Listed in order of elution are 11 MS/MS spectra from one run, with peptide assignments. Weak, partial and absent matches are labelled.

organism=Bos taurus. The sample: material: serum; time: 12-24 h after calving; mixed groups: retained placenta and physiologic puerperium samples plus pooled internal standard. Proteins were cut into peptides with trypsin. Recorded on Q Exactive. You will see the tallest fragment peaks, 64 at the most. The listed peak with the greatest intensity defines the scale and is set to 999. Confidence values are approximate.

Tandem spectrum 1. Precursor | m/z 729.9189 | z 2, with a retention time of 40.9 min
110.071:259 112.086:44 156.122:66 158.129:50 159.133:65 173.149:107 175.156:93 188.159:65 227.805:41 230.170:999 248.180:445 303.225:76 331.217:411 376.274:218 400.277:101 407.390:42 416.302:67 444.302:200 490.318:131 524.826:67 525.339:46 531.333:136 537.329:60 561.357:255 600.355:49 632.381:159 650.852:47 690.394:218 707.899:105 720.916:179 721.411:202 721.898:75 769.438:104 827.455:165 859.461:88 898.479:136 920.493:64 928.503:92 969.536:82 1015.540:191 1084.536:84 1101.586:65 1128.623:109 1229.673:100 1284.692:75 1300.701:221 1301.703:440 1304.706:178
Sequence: (+229.16)-TISTHEANK(+229.16) (99%)
Matched intensity: 59%
Measured neutral mass: 1457.823 Da
Marked peaks:
Imm-H	110.07
whole tag	230.17
a(1)	303.23
b(1)	331.22
y(1)	376.27
a(2)	416.30
b(2)	444.30
y(2)	490.32
b(3)	531.33
y(3)	561.36
b(4)	632.38
y(4)	690.39
p-H2O++	720.92
p-NH3++	721.41
b(5)	769.44
y(5)	827.46
b(6)	898.48
y(6)	928.50
y(7)	1015.54
y(8)	1128.62

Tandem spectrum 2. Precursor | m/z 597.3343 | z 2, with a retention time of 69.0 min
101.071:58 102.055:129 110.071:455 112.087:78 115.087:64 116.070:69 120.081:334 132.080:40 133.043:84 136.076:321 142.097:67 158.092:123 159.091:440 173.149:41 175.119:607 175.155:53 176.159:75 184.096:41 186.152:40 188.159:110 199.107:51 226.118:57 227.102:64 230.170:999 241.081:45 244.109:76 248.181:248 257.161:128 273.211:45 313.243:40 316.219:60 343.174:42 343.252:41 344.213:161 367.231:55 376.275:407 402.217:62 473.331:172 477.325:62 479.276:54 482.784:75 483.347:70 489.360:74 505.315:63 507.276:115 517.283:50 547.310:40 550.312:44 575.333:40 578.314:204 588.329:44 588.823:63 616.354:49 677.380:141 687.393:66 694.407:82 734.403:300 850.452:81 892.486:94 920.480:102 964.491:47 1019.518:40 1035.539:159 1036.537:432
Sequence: (+229.16)-NYAVGWVR (99%)
Matched intensity: 51%
Measured neutral mass: 1192.654 Da
Marked peaks:
Imm-R-NH3	112.09
Imm-Y	136.08
y(1)-NH3	158.09
Imm-W	159.09
y(1)	175.12
whole tag	230.17
y(2)-NH3	257.16
a(1)	316.22
internal VGW	343.17
b(1)	344.21
a(2)	479.28
b(2)	507.28
y(4)	517.28
a(3)	550.31
b(3)	578.31
p-H2O++	588.33
p-NH3++	588.82
y(5)	616.35
b(4)	677.38
y(6)	687.39
b(5)	734.40
y(7)	850.45
a(6)	892.49
b(6)	920.48

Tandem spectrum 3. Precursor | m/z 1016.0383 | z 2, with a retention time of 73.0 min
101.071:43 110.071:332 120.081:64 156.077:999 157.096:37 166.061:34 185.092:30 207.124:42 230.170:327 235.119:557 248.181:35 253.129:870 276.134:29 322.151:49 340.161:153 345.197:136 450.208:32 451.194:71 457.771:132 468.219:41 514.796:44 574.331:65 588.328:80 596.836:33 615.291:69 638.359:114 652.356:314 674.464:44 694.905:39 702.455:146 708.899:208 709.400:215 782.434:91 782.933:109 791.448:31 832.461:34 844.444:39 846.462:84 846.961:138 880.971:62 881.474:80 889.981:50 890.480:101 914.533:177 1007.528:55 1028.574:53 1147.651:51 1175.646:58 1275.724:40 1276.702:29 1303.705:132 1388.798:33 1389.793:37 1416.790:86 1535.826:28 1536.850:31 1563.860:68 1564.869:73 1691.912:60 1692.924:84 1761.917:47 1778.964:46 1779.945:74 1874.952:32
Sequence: (+229.16)-DK(+229.16)PDNFQLFQSPH (99%)
Matched intensity: 88%
Measured neutral mass: 2030.062 Da
Marked peaks:
Imm-Q	101.07
Imm-H	110.07
Imm-F	120.08
y(1)	156.08
internal SP-CO	157.10
internal SP	185.09
whole tag	230.17
y(2)-H2O	235.12
y(2)	253.13
internal FQ	276.13
y(3)-H2O	322.15
y(3)	340.16
b(1)	345.20
y(4)-H2O	450.21
y(4)-NH3	451.19
y(4)	468.22
b(6)++	588.33
y(5)	615.29
b(7)++	652.36
a(2)	674.46
b(2)	702.46
b(8)++	708.90
b(8)++ isotope	709.40
b(9)++	782.43
b(9)++ isotope	782.93
b(10)++	846.46
b(10)++ isotope	846.96
b(11)-H2O++	880.97
b(11)-H2O++ isotope	881.47
b(11)++	889.98
b(11)++ isotope	890.48
b(4)	914.53
p-NH3++	1007.53
b(5)	1028.57
a(6)	1147.65
b(6)	1175.65
b(7)	1303.71
a(8)	1388.80
a(8) isotope	1389.79
b(8)	1416.79
b(9)	1563.86
b(9) isotope	1564.87
b(10)	1691.91
b(10) isotope	1692.92
b(11)-NH3	1761.92
b(11)	1778.96

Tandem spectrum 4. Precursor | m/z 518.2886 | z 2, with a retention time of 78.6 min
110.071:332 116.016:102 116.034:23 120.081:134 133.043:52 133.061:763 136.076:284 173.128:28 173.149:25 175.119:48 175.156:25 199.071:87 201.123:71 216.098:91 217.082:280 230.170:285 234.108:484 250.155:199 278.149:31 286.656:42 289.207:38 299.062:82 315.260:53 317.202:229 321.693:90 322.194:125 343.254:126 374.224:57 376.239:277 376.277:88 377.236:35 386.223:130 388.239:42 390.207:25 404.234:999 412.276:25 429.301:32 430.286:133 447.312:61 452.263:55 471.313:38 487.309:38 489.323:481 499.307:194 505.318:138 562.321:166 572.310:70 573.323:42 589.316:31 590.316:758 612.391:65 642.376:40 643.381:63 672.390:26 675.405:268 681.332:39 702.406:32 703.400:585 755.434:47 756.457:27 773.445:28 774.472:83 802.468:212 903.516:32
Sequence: (+229.16)-LSC(+57.02)LVTN (99%)
Matched intensity: 47%
Measured neutral mass: 1034.563 Da
Marked peaks:
y(1)-NH3	116.03
Imm-C(cam)	133.04
y(1)	133.06
y(2)-H2O	216.10
y(2)-NH3	217.08
whole tag	230.17
y(2)	234.11
a(1)	315.26
b(1)	343.25
b(2)-H2O	412.28
b(2)	430.29
a(3)	562.32
b(3)-H2O	572.31
b(3)	590.32
a(4)	675.41
b(4)	703.40
a(5)	774.47
b(5)	802.47
b(6)	903.52

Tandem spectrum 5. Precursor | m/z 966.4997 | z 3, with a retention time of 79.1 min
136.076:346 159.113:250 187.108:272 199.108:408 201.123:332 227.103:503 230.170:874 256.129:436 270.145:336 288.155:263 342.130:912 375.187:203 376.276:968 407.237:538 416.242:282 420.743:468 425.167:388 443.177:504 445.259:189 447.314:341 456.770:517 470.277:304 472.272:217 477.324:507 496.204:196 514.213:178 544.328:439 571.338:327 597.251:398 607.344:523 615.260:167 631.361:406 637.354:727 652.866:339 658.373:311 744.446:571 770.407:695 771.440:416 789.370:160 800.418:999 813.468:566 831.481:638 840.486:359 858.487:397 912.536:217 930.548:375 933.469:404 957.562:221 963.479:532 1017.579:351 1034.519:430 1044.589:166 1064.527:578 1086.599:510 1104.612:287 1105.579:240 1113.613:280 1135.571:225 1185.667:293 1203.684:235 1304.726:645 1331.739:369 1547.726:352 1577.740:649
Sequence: (+229.16)-SQVSLSVSSVTLEDTTTYYC(+57.02)AK(+229.16) (75%); else something else (25%)
Measured neutral mass: 2896.477 Da
Marked peaks:
Imm-Y	136.08
whole tag	230.17
internal SLS-H2O	270.15
internal SLS	288.16
internal SSVT	375.19
y(1)	376.28
b(2)	445.26
y(2)	447.31
b(3)	544.33
y(3)	607.34
b(4)	631.36
b(5)	744.45
y(4)	770.41
b(6)-H2O	813.47
b(6)	831.48
b(7)-H2O	912.54
b(7)	930.55
y(5)	933.47
b(8)	1017.58
y(6)	1034.52
b(9)-H2O	1086.60
b(9)	1104.61
y(7)	1135.57
b(10)-H2O	1185.67
b(10)	1203.68
b(11)	1304.73

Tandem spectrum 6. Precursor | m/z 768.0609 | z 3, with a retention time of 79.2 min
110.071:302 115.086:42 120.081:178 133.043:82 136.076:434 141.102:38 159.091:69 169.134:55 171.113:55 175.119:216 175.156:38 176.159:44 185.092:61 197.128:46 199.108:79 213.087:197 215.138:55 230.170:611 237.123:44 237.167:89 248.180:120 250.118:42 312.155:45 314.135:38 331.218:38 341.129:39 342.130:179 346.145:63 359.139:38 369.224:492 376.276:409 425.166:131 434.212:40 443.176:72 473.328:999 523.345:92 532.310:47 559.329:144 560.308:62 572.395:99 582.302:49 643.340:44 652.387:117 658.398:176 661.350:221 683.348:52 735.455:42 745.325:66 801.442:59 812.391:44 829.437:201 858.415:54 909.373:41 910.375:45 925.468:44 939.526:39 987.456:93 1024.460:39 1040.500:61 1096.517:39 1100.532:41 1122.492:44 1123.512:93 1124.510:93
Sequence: (+229.16)-TVEVPM(+15.99)MSIGDLVTPYFR via the M+2 peak (15%); else (+229.16)-TVEVPMM(+15.99)SIGDLVTPYFR via the M+2 peak (10%); else something else (75%)
Too few site-determining ions to place the modification firmly.
Measured neutral mass: 2301.161 Da (M+2 peak)
Marked peaks for the leading candidate:
Imm-F	120.08
Imm-Y	136.08
y(1)	175.12
whole tag	230.17
b(1)	331.22
b(3)	559.33
y(4)	582.30
b(4)	658.40
y(5)	683.35

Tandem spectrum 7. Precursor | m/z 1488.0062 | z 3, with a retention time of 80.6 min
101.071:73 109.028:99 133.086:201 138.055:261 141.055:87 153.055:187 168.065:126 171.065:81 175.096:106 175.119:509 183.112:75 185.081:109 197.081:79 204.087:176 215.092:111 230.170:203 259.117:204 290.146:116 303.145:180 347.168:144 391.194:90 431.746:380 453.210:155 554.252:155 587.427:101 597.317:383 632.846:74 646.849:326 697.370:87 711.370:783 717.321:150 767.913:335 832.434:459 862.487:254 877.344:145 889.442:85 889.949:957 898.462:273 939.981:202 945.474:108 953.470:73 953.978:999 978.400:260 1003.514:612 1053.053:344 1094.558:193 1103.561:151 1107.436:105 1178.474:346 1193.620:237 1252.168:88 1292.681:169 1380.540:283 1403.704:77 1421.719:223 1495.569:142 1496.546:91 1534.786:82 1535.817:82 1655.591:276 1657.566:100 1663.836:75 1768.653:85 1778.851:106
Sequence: (+229.16)-K(+229.16)C(+57.02)DTTEVELEDQVVTASQSNIC(+57.02)DSDAETC(+57.02)YTYDR via the M+1 peak (95%)
Matched intensity: 74%
Measured neutral mass: 4460.997 Da (M+1 peak)
Marked peaks:
Imm-Q	101.07
y(1)	175.12
whole tag	230.17
y(2)	290.15
b(3)++	431.75
y(3)	453.21
y(4)	554.25
b(1)	587.43
b(6)++	597.32
b(7)++	646.85
b(8)++	711.37
y(5)	717.32
b(9)++	767.91
b(10)++	832.43
b(3)	862.49
y(6)	877.34
b(11)++	889.95
b(12)-NH3++	945.47
b(12)++	953.98
y(7)	978.40
b(13)++	1003.51
b(14)++	1053.05
b(15)-H2O++	1094.56
b(15)++	1103.56
y(8)	1107.44
y(9)	1178.47
b(6)	1193.62
b(7)	1292.68
y(11)	1380.54
b(21)++	1403.70
b(8)	1421.72
y(12)	1495.57
y(13)	1655.59
b(10)	1663.84
y(14)	1768.65

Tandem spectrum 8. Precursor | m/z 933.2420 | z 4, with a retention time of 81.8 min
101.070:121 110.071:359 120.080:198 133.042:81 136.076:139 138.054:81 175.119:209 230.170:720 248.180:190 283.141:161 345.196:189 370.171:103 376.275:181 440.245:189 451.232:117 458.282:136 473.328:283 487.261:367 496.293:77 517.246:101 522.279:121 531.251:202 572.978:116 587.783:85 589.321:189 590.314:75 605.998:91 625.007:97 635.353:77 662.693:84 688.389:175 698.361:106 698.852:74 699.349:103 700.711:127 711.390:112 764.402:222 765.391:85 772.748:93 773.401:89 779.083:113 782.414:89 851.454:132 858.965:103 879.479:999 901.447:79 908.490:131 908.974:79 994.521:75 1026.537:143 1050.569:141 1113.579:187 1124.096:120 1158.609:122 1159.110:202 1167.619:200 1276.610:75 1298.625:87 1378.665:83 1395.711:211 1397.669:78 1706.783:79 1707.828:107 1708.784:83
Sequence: (+229.16)-YEIEHC(+57.02)LANK(+229.16)VGLNFSPGQSFPASQAHLR via the M+1 peak (99%)
Matched intensity: 68%
Measured neutral mass: 3728.939 Da (M+1 peak)
Marked peaks:
Imm-Q	101.07
Imm-H	110.07
Imm-F	120.08
Imm-C(cam)	133.04
Imm-Y	136.08
y(1)	175.12
whole tag	230.17
internal PGQ	283.14
internal SPGQ	370.17
y(8)++	440.25
b(5)++	451.23
y(4)	496.29
b(2)	522.28
b(6)++	531.25
b(10)+++	572.98
b(7)++	587.78
b(11)+++	606.00
b(12)+++	625.01
b(3)	635.35
b(13)+++	662.69
y(13)++	698.36
b(14)+++	700.71
y(6)	711.39
b(4)	764.40
y(7)-NH3	765.39
y(7)	782.41
b(10)++	858.97
y(8)	879.48
b(5)	901.45
b(11)++	908.49
y(9)	1026.54
b(14)++	1050.57
y(10)	1113.58
b(15)++	1124.10
b(16)-H2O++	1158.61
b(16)-NH3++	1159.11
b(16)++	1167.62
y(13)-NH3	1378.67
y(13)	1395.71

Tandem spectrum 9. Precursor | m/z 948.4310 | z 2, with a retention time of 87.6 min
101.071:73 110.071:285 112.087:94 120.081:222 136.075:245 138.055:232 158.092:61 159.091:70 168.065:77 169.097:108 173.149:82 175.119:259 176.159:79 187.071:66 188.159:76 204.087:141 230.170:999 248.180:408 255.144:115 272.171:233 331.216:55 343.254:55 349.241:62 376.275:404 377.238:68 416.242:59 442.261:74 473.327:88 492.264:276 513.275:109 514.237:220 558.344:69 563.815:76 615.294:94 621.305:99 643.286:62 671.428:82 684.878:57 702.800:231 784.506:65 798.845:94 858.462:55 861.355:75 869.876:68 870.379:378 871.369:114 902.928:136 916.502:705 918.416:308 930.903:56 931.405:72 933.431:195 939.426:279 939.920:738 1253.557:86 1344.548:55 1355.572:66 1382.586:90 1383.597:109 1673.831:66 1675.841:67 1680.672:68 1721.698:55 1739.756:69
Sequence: (+229.16)-FDEFFSAGC(+57.02)APGSPR with a sodium ion in place of a proton (+21.982 Da); the site is not settled (40%); else something else (60%)
Measured neutral mass: 1894.847 Da
Marked peaks:
Imm-R-NH3	112.09
Imm-F	120.08
y(1)-NH3	158.09
y(1)	175.12
whole tag	230.17
y(2)-NH3	255.14
y(2)	272.17
a(1)	349.24
b(1)	377.24
b(2)	492.26
y(5)	513.28
a(3)	615.29
b(3)	643.29
y(13)++	702.80
p-H2O++	939.43
p-NH3++	939.92
y(12)	1253.56
b(10)	1383.60

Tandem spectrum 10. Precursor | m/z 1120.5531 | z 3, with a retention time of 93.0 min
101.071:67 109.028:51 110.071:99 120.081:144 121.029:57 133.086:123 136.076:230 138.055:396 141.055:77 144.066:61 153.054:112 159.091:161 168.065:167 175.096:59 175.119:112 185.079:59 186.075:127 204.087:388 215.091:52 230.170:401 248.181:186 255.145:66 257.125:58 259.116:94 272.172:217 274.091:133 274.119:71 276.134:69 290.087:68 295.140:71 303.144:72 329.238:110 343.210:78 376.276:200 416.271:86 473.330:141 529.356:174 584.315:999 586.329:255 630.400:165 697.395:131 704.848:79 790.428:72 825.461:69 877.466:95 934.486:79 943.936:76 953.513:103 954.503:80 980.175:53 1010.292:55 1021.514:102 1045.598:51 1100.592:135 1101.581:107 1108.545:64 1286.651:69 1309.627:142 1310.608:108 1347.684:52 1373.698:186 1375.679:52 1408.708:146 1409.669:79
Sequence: (+229.16)-VSITC(+57.02)SGSSN(+0.98)NIGRYSVGWYQQVPGSGLR (35%); else (+229.16)-VSITC(+57.02)SGSSNN(+0.98)IGRYSVGWYQQVPGSGLR (30%); else (+229.16)-VSITC(+57.02)SGSSNNIGRYSVGWYQQVPGSGLR via the M+1 peak (20%); else something else (15%)
Deamidation and a 13C precursor both add about 1 Da.
Measured neutral mass: 3358.637 Da
Marked peaks for the leading candidate:
Imm-Q	101.07
Imm-Y	136.08
Imm-W	159.09
y(1)	175.12
whole tag	230.17
b(1)	329.24
y(7)++	343.21
b(2)	416.27
b(3)	529.36
y(6)	586.33
b(4)	630.40
b(5)	790.43
b(6)	877.47
b(7)	934.49
b(8)	1021.51
b(9)	1108.55
y(12)	1347.68

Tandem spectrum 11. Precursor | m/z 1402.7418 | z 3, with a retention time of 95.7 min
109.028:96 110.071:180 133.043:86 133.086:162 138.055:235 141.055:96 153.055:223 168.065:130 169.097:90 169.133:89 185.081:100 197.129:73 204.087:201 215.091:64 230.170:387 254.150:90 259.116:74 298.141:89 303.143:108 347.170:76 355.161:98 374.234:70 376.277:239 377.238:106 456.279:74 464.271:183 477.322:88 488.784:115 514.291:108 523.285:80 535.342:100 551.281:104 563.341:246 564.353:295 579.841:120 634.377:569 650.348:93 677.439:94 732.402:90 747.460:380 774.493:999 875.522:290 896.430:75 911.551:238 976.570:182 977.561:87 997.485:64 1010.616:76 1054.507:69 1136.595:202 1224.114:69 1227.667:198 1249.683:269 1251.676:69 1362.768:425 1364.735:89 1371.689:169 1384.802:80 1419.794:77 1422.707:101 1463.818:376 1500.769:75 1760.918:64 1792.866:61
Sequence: (+229.16)-FSVAIQTC(+57.02)LITPAEGPVVTAQYEC(+57.02)LGC(+57.02)VHPISTK(+229.16) via the M+1 peak (98%)
Matched intensity: 71%
Measured neutral mass: 4205.204 Da (M+1 peak)
Marked peaks:
Imm-H	110.07
Imm-C(cam)	133.04
internal PA	169.10
internal PV-CO	169.13
internal PV	197.13
whole tag	230.17
internal GPV	254.15
internal PAE	298.14
internal PAEG	355.16
y(1)	376.28
b(1)	377.24
y(6)++	456.28
b(2)	464.27
y(2)	477.32
a(3)	535.34
internal PAEGPV	551.28
b(3)	563.34
y(3)	564.35
b(4)	634.38
y(4)	677.44
b(5)	747.46
y(5)	774.49
b(6)	875.52
y(6)	911.55
b(7)	976.57
y(7)	1010.62
b(8)	1136.60
y(9)	1227.67
b(9)	1249.68
b(10)	1362.77
y(23)++	1371.69
b(11)	1463.82
y(11)	1500.77
b(14)	1760.92
y(13)	1792.87